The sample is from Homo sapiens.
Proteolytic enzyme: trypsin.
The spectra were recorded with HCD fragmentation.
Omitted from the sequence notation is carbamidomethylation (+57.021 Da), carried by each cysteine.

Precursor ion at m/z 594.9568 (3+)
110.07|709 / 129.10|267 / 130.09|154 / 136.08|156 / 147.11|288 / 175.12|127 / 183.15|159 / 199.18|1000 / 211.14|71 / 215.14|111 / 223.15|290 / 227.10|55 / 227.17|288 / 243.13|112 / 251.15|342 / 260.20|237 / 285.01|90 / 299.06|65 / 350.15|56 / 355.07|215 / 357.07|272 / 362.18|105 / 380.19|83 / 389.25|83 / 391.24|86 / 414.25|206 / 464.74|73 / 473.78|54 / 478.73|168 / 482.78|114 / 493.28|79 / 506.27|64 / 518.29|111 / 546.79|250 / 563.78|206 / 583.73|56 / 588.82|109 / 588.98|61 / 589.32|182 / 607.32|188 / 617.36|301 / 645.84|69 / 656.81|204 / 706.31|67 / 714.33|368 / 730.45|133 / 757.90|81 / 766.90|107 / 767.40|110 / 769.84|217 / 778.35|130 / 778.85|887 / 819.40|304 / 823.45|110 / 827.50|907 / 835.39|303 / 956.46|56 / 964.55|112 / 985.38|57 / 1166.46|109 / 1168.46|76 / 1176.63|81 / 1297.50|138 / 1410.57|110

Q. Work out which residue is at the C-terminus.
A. K, lysine.

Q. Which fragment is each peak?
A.
- 129.10: y1-H2O
- 130.09: y1-NH3
- 136.08: Imm-Y
- 147.11: y1
- 199.18: a2
- 227.17: b2
- 260.20: y2
- 391.24: y3
- 506.27: y8 2+
- 563.78: y9 2+
- 656.81: y11 2+
- 714.33: y12 2+
- 769.84: y13-H2O 2+
- 778.85: y13 2+
- 835.39: y14 2+

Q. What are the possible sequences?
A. LLEN(+0.98)ADDREATYMLK 0.99